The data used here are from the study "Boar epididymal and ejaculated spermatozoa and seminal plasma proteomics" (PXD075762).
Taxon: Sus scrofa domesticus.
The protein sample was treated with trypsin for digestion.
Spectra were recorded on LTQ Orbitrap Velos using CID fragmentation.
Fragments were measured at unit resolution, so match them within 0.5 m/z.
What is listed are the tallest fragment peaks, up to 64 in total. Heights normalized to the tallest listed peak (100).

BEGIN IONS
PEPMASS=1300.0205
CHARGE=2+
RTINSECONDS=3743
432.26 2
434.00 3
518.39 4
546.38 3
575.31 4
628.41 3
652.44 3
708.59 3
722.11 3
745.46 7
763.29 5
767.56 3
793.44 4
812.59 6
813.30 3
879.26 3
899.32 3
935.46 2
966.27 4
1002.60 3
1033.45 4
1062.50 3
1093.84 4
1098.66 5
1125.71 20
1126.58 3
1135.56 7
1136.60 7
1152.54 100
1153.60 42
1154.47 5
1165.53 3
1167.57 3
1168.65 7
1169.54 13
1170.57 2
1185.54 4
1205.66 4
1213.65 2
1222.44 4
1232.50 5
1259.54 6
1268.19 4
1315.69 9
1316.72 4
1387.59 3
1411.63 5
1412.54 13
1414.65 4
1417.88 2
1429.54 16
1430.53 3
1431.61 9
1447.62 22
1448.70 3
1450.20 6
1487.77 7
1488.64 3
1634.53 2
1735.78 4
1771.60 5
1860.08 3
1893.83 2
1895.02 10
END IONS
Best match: DFSPVC(+57.02)GSDM(+15.99)ATYPNEC(+57.02)TLC(+57.02)MK (very strong, 99%)
PTMs: carbamidomethylation on C6, oxidation on M10, carbamidomethylation on C17 and carbamidomethylation on C20 | Share of listed intensity explained: 58% | Backbone bonds with an ion: 9 of 21 | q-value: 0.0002 | Precursor neutral mass: 2598.026 Da
Peak annotations: 518.39: a5, 546.38: b5, 652.44: y5, 745.46: b7-18, 763.29: b7, 812.59: y6, 1125.71: y19^2+, 1135.56: y9-17, 1152.54: y9, 1153.60: y9 isotope, 1165.53: b11-18, 1315.69: y10, 1316.72: y10 isotope, 1429.54: b13-18, 1430.53: b13-18 isotope, 1447.62: b13, 1448.70: b13 isotope, 1487.77: y12, 1488.64: y12 isotope, 1893.83: y16